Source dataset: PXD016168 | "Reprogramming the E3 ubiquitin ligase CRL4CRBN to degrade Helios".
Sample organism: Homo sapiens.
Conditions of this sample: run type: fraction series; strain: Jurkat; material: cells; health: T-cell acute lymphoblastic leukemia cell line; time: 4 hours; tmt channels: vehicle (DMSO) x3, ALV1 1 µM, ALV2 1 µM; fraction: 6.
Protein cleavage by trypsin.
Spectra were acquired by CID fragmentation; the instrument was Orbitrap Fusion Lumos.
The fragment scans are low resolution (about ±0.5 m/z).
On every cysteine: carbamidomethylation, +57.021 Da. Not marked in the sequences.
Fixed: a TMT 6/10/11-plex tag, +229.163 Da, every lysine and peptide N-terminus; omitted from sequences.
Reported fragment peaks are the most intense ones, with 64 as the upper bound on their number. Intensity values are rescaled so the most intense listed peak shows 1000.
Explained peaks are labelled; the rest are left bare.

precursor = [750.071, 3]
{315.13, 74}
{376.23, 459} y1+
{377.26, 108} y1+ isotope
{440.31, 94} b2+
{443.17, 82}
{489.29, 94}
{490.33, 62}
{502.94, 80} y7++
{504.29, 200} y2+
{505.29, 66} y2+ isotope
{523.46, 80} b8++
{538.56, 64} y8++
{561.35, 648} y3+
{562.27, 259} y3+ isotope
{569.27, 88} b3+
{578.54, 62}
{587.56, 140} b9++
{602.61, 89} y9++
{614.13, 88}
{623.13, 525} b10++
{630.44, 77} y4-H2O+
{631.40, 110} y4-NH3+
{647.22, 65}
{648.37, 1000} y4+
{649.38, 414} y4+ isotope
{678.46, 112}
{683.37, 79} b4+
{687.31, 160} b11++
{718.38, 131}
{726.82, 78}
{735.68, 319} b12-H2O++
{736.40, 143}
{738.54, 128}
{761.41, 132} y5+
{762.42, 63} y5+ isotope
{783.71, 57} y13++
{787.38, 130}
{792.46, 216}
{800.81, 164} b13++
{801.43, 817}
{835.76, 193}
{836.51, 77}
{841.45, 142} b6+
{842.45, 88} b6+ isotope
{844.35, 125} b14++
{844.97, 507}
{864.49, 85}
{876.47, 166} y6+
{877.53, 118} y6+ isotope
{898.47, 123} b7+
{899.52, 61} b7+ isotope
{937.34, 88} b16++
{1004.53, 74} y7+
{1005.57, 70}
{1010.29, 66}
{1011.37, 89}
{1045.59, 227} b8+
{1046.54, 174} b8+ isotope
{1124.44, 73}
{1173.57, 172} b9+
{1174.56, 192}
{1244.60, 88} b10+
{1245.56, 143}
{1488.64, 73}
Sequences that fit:
1) PLENGTGFQAQDISGQK | 0.99
Mods: only the fixed ones; Molecular formula: C92[13C]8H160N24[15N]2O32; Monoisotopic mass: 2247.1901 Da; Intensity explained: 65%; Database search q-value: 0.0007; Protein: E3 SUMO-protein ligase RanBP2 (RANBP2, P49792); Protein positions: 1915-1931; Measured neutral mass: 2247.191 Da; Order taken from the database: P1-L2, G5-T6